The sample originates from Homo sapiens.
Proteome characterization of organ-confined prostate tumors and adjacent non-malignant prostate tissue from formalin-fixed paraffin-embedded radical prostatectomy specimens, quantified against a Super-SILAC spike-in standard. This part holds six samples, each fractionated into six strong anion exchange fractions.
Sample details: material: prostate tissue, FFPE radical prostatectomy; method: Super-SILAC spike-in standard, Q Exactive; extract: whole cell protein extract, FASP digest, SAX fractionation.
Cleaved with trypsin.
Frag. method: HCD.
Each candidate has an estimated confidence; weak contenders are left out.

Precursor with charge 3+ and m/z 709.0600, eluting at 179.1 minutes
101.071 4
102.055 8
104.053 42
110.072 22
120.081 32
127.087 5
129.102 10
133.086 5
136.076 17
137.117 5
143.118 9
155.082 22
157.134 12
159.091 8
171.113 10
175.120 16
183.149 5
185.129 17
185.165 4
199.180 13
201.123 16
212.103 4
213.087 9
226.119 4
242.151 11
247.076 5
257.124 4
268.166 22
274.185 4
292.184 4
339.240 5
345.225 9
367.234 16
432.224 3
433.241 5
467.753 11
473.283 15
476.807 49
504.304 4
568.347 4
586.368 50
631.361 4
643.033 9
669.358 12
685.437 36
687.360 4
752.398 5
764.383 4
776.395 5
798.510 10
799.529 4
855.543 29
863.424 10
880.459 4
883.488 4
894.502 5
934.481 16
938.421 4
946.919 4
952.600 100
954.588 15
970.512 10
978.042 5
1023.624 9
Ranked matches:
* LALQQDLTSMAPGLVIQAVR selected as M+1 85%
Modified residues: none | Chemical formula: C93H162N26O28S | Calculated monoisotopic mass: 2123.1773 Da | Protein match: Erlin-2 (ERLIN2, O94905) | Location: 150-169 | Taxon: Homo sapiens | Observed mass: 2124.158 Da (M+1 peak) | Order taken from the database: L1-A2, L3-D6, L7-T8, G13-L14
Assigned peaks:
- imm Q, 101.071
- imm M, 104.053
- internal PG-CO, 127.087
- internal GL-CO, 143.118
- internal PG, 155.082
- a2, 157.134
- internal GL, 171.113
- y1, 175.120
- b2, 185.129
- internal APG, 226.119
- internal LQ, 242.151
- internal QQ, 257.124
- internal PGL, 268.166
- y2, 274.185
- y3, 345.225
- internal PGLV, 367.234
- y4, 473.283
- y9++, 476.807
- y5, 586.368
- b6, 669.358
- y6, 685.437
- y8, 855.543
- b8, 883.488
- y9, 952.600
- b9, 970.512
- y10, 1023.624